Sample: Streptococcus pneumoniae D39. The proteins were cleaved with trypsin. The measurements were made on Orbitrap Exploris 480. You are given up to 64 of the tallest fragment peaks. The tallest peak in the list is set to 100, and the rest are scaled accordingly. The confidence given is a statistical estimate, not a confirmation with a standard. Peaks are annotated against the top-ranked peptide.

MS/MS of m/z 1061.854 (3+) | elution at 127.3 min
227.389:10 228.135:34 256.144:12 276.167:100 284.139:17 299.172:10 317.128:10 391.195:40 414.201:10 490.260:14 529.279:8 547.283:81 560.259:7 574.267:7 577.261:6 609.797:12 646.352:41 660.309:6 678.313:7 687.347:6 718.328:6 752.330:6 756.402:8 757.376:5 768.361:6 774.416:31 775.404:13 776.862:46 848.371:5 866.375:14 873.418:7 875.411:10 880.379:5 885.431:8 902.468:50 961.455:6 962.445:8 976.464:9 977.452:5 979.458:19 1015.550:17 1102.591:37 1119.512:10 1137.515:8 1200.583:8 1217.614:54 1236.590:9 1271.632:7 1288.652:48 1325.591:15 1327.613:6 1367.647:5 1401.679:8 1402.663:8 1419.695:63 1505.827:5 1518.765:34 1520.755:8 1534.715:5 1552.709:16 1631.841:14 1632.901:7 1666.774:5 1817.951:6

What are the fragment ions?
y2 +TR 276.167 | y3 +D 391.195 | y4 +V 490.260 | y5 +G 547.283 | y6 +V 646.352 | y7 +Q 774.416 | y8 +Q 902.468 | y9 +L 1015.550 | y10 +S 1102.591 | y11 +D 1217.614 | y12 +A 1288.652 | y13 +M 1419.695 | y14 +V 1518.765 | y15 +L 1631.841 | b2 +VQ 228.135 | b3 +A 299.172 | b4 +D 414.201 | b5 +Y 577.261 | b6 +T 678.313 | b8 +GM 866.375 | b9 +L 979.458 | b11 +GT 1137.515 | b12 +V 1236.590 | b13 +M 1367.647 | b15 +NA 1552.709 | y5-H2O 529.279 | y7-H2O 756.402 | y7-NH3 757.376 | y8-NH3 885.431 | y11-NH3 1200.583 | y12-NH3 1271.632 | y13-H2O 1401.679 | y13-NH3 1402.663 | b6-H2O 660.309 | b8-H2O 848.371 | b9-H2O 961.455 | b9-NH3 962.445 | b11-H2O 1119.512 | b15-H2O 1534.715 | internal MNA 317.128

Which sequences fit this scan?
{"VQADYTGMLGTVMNALVMADSLQQVGVDTR": "99%"}

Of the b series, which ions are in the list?
b2, b3, b4, b5, b6, b8, b9, b11, b12, b13 and b15.

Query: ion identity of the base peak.
The signal at m/z 276.167 is annotated y2: the last 2 residues (TR), charge 1+.

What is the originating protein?
Uridylate kinase (pyrH, Q04KY1), residues 71 to 100.

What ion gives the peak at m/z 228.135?
The peak at m/z 228.135 belongs to b2, i.e. the first 2 residues (VQ), charge 1+.